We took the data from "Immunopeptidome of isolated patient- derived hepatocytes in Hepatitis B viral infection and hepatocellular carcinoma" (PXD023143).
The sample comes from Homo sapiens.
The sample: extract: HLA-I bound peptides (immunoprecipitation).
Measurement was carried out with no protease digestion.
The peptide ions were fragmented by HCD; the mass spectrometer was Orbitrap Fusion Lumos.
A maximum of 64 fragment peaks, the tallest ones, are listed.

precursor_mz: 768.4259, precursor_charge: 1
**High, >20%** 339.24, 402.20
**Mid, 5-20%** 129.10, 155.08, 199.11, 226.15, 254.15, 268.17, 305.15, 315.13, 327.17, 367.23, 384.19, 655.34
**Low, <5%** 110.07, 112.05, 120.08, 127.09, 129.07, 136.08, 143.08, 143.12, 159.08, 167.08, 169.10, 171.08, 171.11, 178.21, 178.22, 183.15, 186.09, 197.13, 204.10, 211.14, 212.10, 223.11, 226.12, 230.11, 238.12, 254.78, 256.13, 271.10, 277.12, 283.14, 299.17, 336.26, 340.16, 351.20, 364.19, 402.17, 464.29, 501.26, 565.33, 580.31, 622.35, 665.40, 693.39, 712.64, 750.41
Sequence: LPGVPTGAG - firm, 99%
Mods: none
Calculated monoisotopic mass: 767.4178 Da
Precursor mass error: +1.1 ppm
Protein: Elastin (ELN, P15502)
Residues: 166-174
Precursor neutral mass: 767.419 Da
Residues whose order the peaks leave open: none
Fragment ions: 402.20 y5, 339.24 a4, 327.17 internal PTGA, 367.23 b4, 268.17 b3, 199.11 internal PT, 254.15 internal PGV, 655.34 y8, 305.15 y4, 384.19 y5-H2O, 155.08 internal PG, 211.14 b2, 256.13 internal PTG, 171.11 internal PT-CO, 693.39 b8, 183.15 a2, 127.09 internal PG-CO, 750.41 p-H2O, 129.07 y2-H2O, 501.26 y6, 238.12 internal PTG-H2O, 204.10 y3, 351.20 internal PGVP, 622.35 b7, 230.11 internal TGA, 464.29 b5, 565.33 b6, 665.40 a8, 197.13 internal VP, 212.10 internal TGA-H2O, 159.08 internal TG, 186.09 y3-H2O